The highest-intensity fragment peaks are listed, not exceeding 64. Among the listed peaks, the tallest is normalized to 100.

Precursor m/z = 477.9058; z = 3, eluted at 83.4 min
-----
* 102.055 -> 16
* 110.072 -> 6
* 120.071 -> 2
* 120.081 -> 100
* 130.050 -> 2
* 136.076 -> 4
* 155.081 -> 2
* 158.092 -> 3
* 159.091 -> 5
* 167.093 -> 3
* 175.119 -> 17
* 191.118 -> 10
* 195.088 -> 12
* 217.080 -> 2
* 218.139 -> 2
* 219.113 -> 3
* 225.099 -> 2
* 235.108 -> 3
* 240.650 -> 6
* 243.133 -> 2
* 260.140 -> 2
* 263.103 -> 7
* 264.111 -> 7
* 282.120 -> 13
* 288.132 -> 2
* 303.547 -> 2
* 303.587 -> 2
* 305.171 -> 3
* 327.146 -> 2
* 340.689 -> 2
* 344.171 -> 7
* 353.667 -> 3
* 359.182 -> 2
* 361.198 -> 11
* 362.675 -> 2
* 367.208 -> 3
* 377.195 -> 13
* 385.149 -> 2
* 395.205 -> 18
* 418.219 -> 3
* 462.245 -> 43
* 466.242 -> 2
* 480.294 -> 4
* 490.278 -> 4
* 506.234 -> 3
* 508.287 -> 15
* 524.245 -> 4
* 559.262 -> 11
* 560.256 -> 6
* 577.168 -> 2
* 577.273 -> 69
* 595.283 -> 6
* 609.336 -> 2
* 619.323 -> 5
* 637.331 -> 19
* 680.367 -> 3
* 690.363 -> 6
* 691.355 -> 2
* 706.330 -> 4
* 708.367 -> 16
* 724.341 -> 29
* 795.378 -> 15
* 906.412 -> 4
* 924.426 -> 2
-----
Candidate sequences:
- GHSLIEAFDTWR (very high, 99%)
PTMs: none
Calculated mass: 1430.6943 Da
Matched intensity: 88%
Bond coverage: 10 of 11
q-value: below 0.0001
Organism: Bos taurus
Precursor neutral mass: 1430.696 Da
Assigned peaks: 102.055 (imm E), 110.072 (imm H), 120.081 (imm F), 158.092 (y(1)-NH3), 159.091 (imm W), 167.093 (a(2)), 175.119 (y(1)), 191.118 (internal AF-CO), 195.088 (b(2)), 217.080 (internal DT), 219.113 (internal AF), 225.099 (internal HS), 235.108 (internal FD-CO), 243.133 (internal IE), 260.140 (internal TW-CO), 263.103 (internal FD), 264.111 (b(3)-H2O), 282.120 (b(3)), 288.132 (internal TW), 344.171 (y(2)-NH3), 353.667 (y(5)-H2O^2+), 361.198 (y(2)), 362.675 (y(5)^2+), 367.208 (a(4)), 377.195 (b(4)-H2O), 395.205 (b(4)), 462.245 (y(3)), 480.294 (a(5)), 490.278 (b(5)-H2O), 508.287 (b(5)), 559.262 (y(4)-H2O), 577.273 (y(4)), 609.336 (a(6)), 637.331 (b(6)), 690.363 (b(7)-H2O), 706.330 (y(5)-H2O), 708.367 (b(7)), 724.341 (y(5)), 795.378 (y(6)), 906.412 (y(7)-H2O), 924.426 (y(7))

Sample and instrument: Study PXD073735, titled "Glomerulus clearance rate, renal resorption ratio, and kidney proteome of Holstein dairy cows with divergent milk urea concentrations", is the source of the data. The origin of the sample is Bos taurus. Sample details: strain: German Holstein; material: kidney cortex and medulla; medium: total mixed ration, 15% crude protein. The sample was digested using trypsin. Mass spectrometer used: Q Exactive HF.